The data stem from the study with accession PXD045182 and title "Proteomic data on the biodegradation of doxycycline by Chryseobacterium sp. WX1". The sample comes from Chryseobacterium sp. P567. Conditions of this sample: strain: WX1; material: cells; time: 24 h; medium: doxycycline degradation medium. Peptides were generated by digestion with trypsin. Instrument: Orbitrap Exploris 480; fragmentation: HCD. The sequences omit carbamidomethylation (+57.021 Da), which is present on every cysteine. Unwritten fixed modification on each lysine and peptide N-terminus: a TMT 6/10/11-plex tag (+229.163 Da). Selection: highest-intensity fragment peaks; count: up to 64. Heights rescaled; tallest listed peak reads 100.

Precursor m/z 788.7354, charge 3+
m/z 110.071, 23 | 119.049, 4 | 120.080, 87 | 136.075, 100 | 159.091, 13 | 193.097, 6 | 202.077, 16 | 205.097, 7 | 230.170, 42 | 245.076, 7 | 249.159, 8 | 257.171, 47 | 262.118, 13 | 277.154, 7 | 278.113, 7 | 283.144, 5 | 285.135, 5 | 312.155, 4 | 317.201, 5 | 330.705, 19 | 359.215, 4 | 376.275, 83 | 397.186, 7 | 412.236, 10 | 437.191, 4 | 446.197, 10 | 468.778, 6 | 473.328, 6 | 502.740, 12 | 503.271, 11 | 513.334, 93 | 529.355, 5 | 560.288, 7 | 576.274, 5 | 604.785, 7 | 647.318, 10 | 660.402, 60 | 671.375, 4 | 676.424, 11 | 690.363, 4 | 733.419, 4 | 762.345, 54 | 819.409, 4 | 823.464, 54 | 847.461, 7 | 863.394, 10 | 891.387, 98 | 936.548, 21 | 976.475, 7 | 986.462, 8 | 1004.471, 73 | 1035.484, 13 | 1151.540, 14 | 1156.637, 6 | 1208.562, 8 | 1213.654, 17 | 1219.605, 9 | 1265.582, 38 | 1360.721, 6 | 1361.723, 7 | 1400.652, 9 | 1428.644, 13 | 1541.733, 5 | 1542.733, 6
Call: SGEGSDELFGGYLYFHK
Probability correct: 0.99
Chemical formula: C104[13C]8H160N22[15N]2O32 | Theoretical neutral mass: 2363.1840 Da | Error: +0.2 ppm | Bonds covered: 14 of 16 | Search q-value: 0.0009 | Cleavage: one end was not made by the enzyme | Residues whose order the peaks leave open: G2-G4
Assignments:
- 110.071: imm H
- 120.080: imm F
- 136.075: imm Y
- 205.097: internal FG
- 230.170: cleaved tag
- 245.076: internal DE
- 249.159: internal YL-CO
- 257.171: y(2)^2
- 262.118: internal FGG
- 277.154: internal YL
- 278.113: internal GGY
- 285.135: internal FH
- 317.201: b(1)
- 330.705: y(3)^2
- 376.275: y(1)
- 412.236: y(4)^2
- 468.778: y(5)^2
- 513.334: y(2)
- 560.288: b(4)
- 647.318: b(5)
- 660.402: y(3)
- 762.345: b(6)
- 823.464: y(4)
- 863.394: a(7)
- 891.387: b(7)
- 936.548: y(5)
- 976.475: a(8)
- 986.462: b(8)-H2O
- 1004.471: b(8)
- 1151.540: b(9)
- 1156.637: y(7)
- 1208.562: b(10)
- 1213.654: y(8)
- 1265.582: b(11)
- 1360.721: y(9)
- 1361.723: y(9) M+1
- 1400.652: a(12)
- 1428.644: b(12)
- 1541.733: b(13)
- 1542.733: b(13) M+1